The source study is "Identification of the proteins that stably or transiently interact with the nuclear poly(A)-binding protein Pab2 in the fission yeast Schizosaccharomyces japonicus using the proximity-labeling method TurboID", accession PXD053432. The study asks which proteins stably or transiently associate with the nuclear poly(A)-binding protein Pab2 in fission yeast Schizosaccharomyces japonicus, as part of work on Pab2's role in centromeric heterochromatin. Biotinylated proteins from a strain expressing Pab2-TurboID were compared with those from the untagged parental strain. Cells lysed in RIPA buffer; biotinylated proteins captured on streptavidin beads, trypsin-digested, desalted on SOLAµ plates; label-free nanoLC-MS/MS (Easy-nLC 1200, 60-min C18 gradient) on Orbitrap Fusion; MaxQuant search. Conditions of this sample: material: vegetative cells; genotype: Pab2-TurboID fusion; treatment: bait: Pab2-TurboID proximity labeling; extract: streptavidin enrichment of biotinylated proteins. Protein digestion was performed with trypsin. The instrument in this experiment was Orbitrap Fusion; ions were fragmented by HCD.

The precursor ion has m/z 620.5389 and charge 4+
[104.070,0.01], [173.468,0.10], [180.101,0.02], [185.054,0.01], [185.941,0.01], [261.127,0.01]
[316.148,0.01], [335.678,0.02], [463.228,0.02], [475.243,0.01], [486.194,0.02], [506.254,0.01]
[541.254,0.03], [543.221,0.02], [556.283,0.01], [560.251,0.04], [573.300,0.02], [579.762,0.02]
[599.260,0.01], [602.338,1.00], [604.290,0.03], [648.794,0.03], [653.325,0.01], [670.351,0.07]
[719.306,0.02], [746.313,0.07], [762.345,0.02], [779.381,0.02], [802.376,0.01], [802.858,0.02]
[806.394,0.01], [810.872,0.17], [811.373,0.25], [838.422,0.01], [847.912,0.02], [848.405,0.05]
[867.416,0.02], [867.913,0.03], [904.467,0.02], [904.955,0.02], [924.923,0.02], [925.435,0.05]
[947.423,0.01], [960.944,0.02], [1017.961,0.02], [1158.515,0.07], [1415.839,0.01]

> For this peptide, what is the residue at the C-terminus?
R, arginine.

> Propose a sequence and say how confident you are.
IM[+15.9949]ANNADLPIDHPDVQDEYHR
P(correct): 99%

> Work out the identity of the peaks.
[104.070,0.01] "unassigned", [173.468,0.10] "unassigned", [180.101,0.02] "unassigned", [185.054,0.01] "unassigned", [185.941,0.01] "unassigned", [261.127,0.01] "b2"
[316.148,0.01] "y7+++", [335.678,0.02] "unassigned", [463.228,0.02] "PIDH internal", [475.243,0.01] "y3", [486.194,0.02] "unassigned", [506.254,0.01] "unassigned"
[541.254,0.03] "unassigned", [543.221,0.02] "b5-NH3", [556.283,0.01] "unassigned", [560.251,0.04] "b5", [573.300,0.02] "unassigned", [579.762,0.02] "y9++"
[599.260,0.01] "unassigned", [602.338,1.00] "unassigned", [604.290,0.03] "y4", [648.794,0.03] "unassigned", [653.325,0.01] "unassigned", [670.351,0.07] "unassigned"
[719.306,0.02] "y5", [746.313,0.07] "b7", [762.345,0.02] "y12++", [779.381,0.02] "unassigned", [802.376,0.01] "unassigned", [802.858,0.02] "unassigned"
[806.394,0.01] "unassigned", [810.872,0.17] "y13++", [811.373,0.25] "y13++ isotope", [838.422,0.01] "unassigned", [847.912,0.02] "unassigned", [848.405,0.05] "unassigned"
[867.416,0.02] "y14++", [867.913,0.03] "y14++ isotope", [904.467,0.02] "unassigned", [904.955,0.02] "unassigned", [924.923,0.02] "y15++", [925.435,0.05] "unassigned"
[947.423,0.01] "unassigned", [960.944,0.02] "unassigned", [1017.961,0.02] "unassigned", [1158.515,0.07] "y9", [1415.839,0.01] "unassigned"

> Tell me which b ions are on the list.
b2, b5 and b7.

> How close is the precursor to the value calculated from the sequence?
With a calculated m/z of 620.5381, the error comes to +1.3 ppm.

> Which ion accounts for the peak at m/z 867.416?
The peak at m/z 867.416 is y14++: the last 14 residues (LPIDHPDVQDEYHR), charge 2+.